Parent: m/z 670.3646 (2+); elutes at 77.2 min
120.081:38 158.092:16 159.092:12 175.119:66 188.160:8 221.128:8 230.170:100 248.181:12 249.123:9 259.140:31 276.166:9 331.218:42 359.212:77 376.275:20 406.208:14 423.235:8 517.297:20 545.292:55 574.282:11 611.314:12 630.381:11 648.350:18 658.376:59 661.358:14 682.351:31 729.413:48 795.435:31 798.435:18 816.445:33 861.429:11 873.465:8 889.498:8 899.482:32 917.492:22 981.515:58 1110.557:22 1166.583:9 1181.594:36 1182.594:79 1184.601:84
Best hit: (tmt)-EWLASTFTR
Certainty: very strong, 99%
Modified residues: a TMT 6/10/11-plex tag on the N-terminus | Chemical formula: C59[13C]4H95N14[15N]O17 | Calculated monoisotopic mass: 1338.7135 Da | Precursor mass error: +0.9 ppm | Intensity explained: 74% | Cleavages seen: 8 of 8 | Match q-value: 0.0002 | Stretches of unproven order: none
Fragment annotation:
230.17	whole tag
359.21	b1
175.12	y1
658.38	b3
981.52	y8
545.29	b2
729.41	b4
331.22	a1
120.08	imm. F
816.45	b5
899.48	b6-H2O
682.35	y6
795.44	y7
259.14	y2-NH3
917.49	b6
517.30	a2
798.44	b5-H2O
158.09	y1-NH3
661.36	precursor-H2O++
406.21	y3-NH3
611.31	y5
159.09	imm. W
630.38	a3
276.17	y2
249.12	internal-TF
889.50	a6
221.13	internal-TF-CO
423.24	y3

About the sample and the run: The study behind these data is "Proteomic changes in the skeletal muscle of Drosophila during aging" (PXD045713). The sample was taken from Drosophila melanogaster. Cleavage enzyme: trypsin. Measured on Orbitrap Fusion (HCD).